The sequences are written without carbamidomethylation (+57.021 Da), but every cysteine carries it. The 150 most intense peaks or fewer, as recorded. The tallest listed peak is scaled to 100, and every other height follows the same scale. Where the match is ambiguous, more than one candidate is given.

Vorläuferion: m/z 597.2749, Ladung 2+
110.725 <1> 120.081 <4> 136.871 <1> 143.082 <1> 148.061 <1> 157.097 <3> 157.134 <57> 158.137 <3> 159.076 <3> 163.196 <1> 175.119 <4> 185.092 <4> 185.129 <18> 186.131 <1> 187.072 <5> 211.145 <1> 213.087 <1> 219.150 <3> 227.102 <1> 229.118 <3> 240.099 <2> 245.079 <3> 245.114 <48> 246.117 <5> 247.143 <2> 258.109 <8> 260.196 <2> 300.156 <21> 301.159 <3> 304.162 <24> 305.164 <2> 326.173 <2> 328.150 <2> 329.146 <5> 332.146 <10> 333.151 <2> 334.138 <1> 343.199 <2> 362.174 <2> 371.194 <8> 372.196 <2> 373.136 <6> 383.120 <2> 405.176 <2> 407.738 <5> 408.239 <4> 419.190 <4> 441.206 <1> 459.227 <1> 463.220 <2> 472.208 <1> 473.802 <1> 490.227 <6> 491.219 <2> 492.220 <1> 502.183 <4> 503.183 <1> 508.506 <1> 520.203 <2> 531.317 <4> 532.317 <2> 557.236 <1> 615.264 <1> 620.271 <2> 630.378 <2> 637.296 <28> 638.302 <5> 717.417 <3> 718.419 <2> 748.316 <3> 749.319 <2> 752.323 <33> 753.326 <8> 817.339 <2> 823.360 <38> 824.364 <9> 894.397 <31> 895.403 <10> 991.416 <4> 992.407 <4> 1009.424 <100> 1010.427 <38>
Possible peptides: {"AIDAADFADER": "near certain"}
Elemental formula: C50H76N14O20
Precursor error: -0.7 ppm
Intensity explained: 77%
Cleavages seen: 9 of 10
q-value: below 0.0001
From protein: Cytochrome bc1 complex cytochrome b subunit (qcrB, A0A0D8FWC6)
Location: 8-18
Organism: Ferrimicrobium acidiphilum
Measured neutral mass: 1192.535 Da
Interpreted peaks: 120.081 -> imm(F); 143.082 -> AA internal; 157.134 -> a2; 158.137 -> a2 isotope; 159.076 -> DA-CO internal; 175.119 -> y1; 185.129 -> b2; 186.131 -> b2 isotope; 187.072 -> DA internal; 229.118 -> ID internal; 245.079 -> DE internal; 258.109 -> DAA internal; 300.156 -> b3; 301.159 -> b3 isotope; 304.162 -> y2; 305.164 -> y2 isotope; 334.138 -> ADF internal; 343.199 -> a4; 371.194 -> b4; 372.196 -> b4 isotope; 373.136 -> DAAD internal; 405.176 -> AADF internal; 419.190 -> y3; 490.227 -> y4; 620.271 -> y5-NH3; 637.296 -> y5; 638.302 -> y5 isotope; 752.323 -> y6; 753.326 -> y6 isotope; 823.360 -> y7; 824.364 -> y7 isotope; 894.397 -> y8; 895.403 -> y8 isotope; 991.416 -> y9-H2O; 992.407 -> y9-NH3; 1009.424 -> y9; 1010.427 -> y9 isotope

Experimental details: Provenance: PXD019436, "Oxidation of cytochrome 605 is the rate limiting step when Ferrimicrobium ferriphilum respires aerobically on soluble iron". organism=Ferrimicrobium acidiphilum DSM 19497. Sample conditions: strain: DSM 19497; material: cells. Proteins were proteolysed with trypsin. Which instrument and fragmentation? Orbitrap Fusion and HCD.